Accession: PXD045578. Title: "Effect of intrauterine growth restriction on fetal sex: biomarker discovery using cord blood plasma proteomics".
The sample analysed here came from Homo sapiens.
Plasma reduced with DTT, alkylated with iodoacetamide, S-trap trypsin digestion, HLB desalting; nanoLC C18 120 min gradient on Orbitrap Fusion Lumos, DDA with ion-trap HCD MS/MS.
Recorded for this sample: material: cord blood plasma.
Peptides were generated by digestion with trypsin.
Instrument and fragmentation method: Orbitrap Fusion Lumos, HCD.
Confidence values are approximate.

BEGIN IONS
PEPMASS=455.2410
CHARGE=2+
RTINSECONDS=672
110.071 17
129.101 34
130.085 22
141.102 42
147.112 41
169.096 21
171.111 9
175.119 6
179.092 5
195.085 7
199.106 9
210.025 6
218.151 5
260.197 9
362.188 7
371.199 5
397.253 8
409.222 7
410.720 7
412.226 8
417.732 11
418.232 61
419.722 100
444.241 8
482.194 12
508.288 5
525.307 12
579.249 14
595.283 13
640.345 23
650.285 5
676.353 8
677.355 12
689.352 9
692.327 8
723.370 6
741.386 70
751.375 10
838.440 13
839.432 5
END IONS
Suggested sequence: APTDQHIK [99%]
Mods: none | Theoretical neutral mass: 908.4716 Da | Precursor error: -4.5 ppm | Share of listed intensity explained: 72% | Cleavages seen: 7 of 7 | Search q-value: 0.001 | Source protein: Collagen alpha-1(IX) chain (COL9A1, P20849) | Protein positions: 756-763 | Protein's organism: Homo sapiens | Precursor neutral mass: 908.467 Da
Ions assigned: Imm-H = 110.071; y1-H2O = 129.101; y1-NH3 = 130.085; a2 = 141.102; y1 = 147.112; b2 = 169.096; int(PT-CO) = 171.111; int(PT) = 199.106; y2 = 260.197; y6-H2O^2 = 362.188; y6^2 = 371.199; y3 = 397.253; y7-H2O^2 = 410.720; y7^2 = 419.722; int(TDQH) = 482.194; y4-NH3 = 508.288; y4 = 525.307; int(PTDQH) = 579.249; y5 = 640.345; b6 = 650.285; y6-H2O = 723.370; y6 = 741.386; y7 = 838.440